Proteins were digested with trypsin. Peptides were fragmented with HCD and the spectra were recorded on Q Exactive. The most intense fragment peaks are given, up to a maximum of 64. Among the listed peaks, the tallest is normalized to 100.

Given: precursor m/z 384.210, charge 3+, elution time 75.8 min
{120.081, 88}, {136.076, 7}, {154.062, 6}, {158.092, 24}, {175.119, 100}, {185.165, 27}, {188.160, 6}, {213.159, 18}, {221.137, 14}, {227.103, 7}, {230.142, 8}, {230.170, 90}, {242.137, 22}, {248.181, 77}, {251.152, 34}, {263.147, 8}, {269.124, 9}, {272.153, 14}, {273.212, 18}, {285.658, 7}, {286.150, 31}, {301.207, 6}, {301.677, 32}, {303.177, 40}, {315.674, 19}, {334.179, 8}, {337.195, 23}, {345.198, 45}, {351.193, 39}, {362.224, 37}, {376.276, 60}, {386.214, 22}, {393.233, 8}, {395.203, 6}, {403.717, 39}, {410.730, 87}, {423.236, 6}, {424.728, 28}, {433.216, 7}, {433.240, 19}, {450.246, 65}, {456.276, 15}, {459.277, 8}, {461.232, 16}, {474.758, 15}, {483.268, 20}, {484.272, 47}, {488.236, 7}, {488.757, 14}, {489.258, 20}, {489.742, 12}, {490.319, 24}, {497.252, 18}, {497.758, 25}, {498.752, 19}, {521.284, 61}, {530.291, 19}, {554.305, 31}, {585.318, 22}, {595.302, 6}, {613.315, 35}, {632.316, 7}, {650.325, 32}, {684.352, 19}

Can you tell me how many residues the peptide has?
Peptide length = 7 residues.

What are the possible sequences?
[TMT6plex]-DREAFQR [very high, 99%]

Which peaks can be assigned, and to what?
y1+ at 175.119, y2+ at 303.177, y3+ at 450.246, y4+ at 521.284, y5+ at 650.325, y6++ at 403.717, b1+ at 345.198, b2++ at 251.152, b3++ at 315.674, b4++ at 351.193, b5++ at 424.728, b6++ at 488.757, y1-NH3+ at 158.092, y2-NH3+ at 286.150, y3-NH3+ at 433.216, y5-H2O+ at 632.316, y6-NH3++ at 395.203, b2-NH3+ at 484.272, b3-NH3+ at 613.315, b4-NH3+ at 684.352, Imm-F at 120.081, intact tag at 230.170